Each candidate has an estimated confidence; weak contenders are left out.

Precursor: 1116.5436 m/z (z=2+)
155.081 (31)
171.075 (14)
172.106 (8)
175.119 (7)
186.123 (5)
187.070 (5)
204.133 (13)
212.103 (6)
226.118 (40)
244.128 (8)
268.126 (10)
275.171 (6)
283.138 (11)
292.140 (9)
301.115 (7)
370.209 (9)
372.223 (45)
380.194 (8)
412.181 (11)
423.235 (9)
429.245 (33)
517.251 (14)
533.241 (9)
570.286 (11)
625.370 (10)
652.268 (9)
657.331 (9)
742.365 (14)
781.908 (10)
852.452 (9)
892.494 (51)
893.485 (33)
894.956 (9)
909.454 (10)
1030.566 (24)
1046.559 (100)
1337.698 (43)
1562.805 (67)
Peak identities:
155.08	int PG
171.08	int P(ox)G
186.12	y2-H2O
187.07	b2
204.13	y2
226.12	int PGA
275.17	y3
283.14	int GAPG
292.14	int PGH
301.12	b3
372.22	y4
380.19	int PGAPG
429.25	y5
517.25	int PGAPGH
625.37	y7
652.27	b8-H2O
781.91	y18²⁺
892.49	y10
1046.56	y12
1337.70	y15
1562.81	y18
Peptide call: GENGSPGAPGAPGHPGPP(ox)GPVGPAGK 35%; alternatively none of these 65%

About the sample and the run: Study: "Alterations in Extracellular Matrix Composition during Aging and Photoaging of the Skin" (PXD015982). This sample is of Homo sapiens origin. Sample details: material: skin, inner arm (sun-protected); extract: insoluble ECM fraction (CNBr digest). The peptides come from proteins digested with trypsin. For these measurements the instrument was LTQ Orbitrap Velos.